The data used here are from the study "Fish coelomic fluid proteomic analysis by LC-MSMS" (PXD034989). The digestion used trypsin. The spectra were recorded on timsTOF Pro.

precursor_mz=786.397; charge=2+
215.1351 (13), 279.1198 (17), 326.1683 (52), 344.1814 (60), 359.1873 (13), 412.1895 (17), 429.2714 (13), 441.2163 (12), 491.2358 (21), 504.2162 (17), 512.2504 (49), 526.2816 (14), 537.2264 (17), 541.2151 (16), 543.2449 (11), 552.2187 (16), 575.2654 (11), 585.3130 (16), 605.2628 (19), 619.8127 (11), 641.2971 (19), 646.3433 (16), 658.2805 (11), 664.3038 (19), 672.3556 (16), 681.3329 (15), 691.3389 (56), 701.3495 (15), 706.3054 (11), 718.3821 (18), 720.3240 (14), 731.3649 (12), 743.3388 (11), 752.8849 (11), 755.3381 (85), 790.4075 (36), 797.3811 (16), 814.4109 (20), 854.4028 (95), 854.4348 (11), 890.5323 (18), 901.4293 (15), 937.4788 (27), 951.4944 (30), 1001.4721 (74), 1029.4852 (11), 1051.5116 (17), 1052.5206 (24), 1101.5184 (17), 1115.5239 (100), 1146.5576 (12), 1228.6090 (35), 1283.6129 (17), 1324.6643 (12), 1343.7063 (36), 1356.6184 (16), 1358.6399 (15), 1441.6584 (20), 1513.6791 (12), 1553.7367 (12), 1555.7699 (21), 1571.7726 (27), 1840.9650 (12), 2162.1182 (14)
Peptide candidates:
1. ITEINFVNEAM[Oxidation]FK, 0.99
Molecular formula: C71H110N16O22S; Calculated mass: 1570.7701 Da; Matched intensity: 52%; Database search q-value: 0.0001; Observed mass: 1570.779 Da
Peaks accounted for: b2 (215.1351); b3-H2O (326.1683); b3 (344.1814); y3 (441.2163); y4 (512.2504); y5 (641.2971); y6-CH4SO (691.3389); b6-NH3 (701.3495); b6 (718.3821); y6 (755.3381); y7-CH4SO (790.4075); y7 (854.4028); y8-CH4SO (937.4788); y8 (1001.4721); y9 (1115.5239); y10 (1228.6090); y12-NH3 (1441.6584); prec (1571.7726)